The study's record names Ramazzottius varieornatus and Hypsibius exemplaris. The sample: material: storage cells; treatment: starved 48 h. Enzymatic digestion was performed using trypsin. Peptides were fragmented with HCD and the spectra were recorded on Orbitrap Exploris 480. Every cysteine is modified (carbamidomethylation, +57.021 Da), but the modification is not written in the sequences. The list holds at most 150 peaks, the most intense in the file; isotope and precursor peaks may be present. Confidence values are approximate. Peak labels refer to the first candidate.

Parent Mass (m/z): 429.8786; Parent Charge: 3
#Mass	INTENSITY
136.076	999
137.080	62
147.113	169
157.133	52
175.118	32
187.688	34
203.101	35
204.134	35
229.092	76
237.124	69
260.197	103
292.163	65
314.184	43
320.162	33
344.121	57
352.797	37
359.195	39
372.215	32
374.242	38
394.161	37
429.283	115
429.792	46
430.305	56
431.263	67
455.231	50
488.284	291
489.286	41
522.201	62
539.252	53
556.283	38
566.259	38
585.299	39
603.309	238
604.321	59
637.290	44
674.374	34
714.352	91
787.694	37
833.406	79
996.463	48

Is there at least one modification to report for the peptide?
Negative.

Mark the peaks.
136.08 imm. Y, 137.08 imm. Y M+1, 147.11 y1, 229.09 int(GGN), 260.20 y2, 292.16 b2, 344.12 int(DGGN), 374.24 y3, 394.16 int(YTE), 455.23 b3, 488.28 y5, 489.29 y5 M+1, 539.25 b4-NH3, 556.28 b4, 585.30 y6-H2O, 603.31 y6, 714.35 y7-H2O, 833.41 y8, 996.46 y9

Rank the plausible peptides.
YKYTEDGGNLK (99%)